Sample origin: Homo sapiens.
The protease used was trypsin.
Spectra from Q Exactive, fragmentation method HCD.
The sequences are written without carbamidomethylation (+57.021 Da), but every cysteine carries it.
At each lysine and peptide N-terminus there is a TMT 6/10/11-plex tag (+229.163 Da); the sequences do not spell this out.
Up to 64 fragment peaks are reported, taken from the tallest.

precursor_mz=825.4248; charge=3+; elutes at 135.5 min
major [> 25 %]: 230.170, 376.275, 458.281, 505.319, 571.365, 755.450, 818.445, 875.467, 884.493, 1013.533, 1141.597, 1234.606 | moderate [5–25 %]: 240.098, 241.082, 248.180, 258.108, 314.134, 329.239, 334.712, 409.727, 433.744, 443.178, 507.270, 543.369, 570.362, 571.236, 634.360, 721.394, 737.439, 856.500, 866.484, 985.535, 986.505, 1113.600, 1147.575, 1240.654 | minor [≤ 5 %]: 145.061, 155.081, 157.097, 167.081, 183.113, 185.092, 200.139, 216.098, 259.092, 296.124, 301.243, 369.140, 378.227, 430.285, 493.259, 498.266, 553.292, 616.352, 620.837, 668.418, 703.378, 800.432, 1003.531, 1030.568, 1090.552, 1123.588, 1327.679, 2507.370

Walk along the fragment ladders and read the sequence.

The uncharged mass of the precursor at m/z 825.4248 (3+) is 2473.253 Da.

y series, read from the C-terminus, starting from water plus a proton (19.018):
y1 376.275: +357.257 = K(+229.16)
y2 505.319: +129.044 = E
y3 634.360: +129.041 = E
y4 721.394: +87.034 = S
y5 818.445: +97.051 = P
y6 875.467: +57.022 = G
y7 1003.531: +128.064 = Q
y8 1090.552: +87.021 = S
y9 1147.575: +57.023 = G
y10 1234.606: +87.031 = S
How far from the last y ion to MH+? 1239.65 = a stretch of undetermined residues

b-ion series, N-terminus onward, starting at 1.007 (a proton):
b1 329.239: +328.232 = V with the terminal +229.16
b2 458.281: +129.042 = E
b3 571.365: +113.084 = L/I
b4 668.418: +97.053 = P
b5 755.450: +87.032 = S
b6 884.493: +129.043 = E
b7 1013.533: +129.040 = E
b8 1141.597: +128.064 = Q
b9 1240.654: +99.057 = V

Matched to VELPSEEQVSGSQGPSEEK, 2473.259 Da calc. The masses do not tell L from I, so that choice is not read from the ladders.

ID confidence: 0.99
Fragment ions:
- 145.061: internal SG
- 155.081: internal GP
- 157.097: internal PS-CO
- 167.081: internal PS-H2O
- 185.092: internal PS
- 216.098: internal SQ
- 230.170: intact tag
- 240.098: internal EQ-H2O
- 241.082: internal EE-H2O
- 258.108: internal EQ
- 259.092: internal EE
- 296.124: internal PSE-H2O
- 301.243: a1
- 314.134: internal PSE
- 329.239: b1
- 376.275: y1
- 409.727: y5^2
- 430.285: a2
- 443.178: internal PSEE
- 458.281: b2
- 493.259: y7-H2O^2
- 505.319: y2
- 543.369: a3
- 571.236: internal PSEEQ
- 571.365: b3
- 616.352: y3-H2O
- 634.360: y3
- 668.418: b4
- 703.378: y4-H2O
- 721.394: y4
- 737.439: b5-H2O
- 755.450: b5
- 800.432: y5-H2O
- 818.445: y5
- 856.500: a6
- 866.484: b6-H2O
- 875.467: y6
- 884.493: b6
- 985.535: a7
- 986.505: y7-NH3
- 1003.531: y7
- 1013.533: b7
- 1090.552: y8
- 1113.600: a8
- 1123.588: b8-H2O
- 1141.597: b8
- 1147.575: y9
- 1234.606: y10
- 1240.654: b9